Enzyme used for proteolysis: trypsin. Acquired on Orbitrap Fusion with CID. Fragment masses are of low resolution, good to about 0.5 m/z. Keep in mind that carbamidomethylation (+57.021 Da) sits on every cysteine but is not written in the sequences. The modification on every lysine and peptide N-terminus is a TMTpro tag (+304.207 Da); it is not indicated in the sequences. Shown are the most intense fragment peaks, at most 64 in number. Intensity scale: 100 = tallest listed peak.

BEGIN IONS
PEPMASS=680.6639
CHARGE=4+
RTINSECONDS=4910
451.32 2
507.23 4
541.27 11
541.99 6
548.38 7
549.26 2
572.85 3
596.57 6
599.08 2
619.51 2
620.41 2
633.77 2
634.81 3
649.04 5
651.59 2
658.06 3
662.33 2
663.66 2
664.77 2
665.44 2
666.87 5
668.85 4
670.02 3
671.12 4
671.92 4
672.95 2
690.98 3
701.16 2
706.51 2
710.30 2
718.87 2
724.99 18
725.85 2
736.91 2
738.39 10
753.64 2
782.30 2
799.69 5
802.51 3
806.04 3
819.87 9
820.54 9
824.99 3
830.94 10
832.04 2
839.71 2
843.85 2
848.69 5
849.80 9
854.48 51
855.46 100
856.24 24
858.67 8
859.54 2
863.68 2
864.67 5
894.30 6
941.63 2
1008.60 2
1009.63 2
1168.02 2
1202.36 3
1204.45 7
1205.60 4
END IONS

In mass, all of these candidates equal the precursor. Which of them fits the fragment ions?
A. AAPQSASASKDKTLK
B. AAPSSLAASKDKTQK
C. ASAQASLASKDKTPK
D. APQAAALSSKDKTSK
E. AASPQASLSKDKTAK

(C)
Counting the matched b and y ions gives 7 for A, 5 for B, 16 for C, 4 for D and 4 for E.

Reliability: 99%
Ion assignments: 541.27 y4^2 | 548.38 y2 | 549.26 y2 iso1 | 662.33 b4 | 724.99 b13^3 | 802.51 b6-18 | 819.87 b11^2 | 820.54 b6 | 849.80 y7-18^2 | 858.67 y7^2 | 894.30 y8^2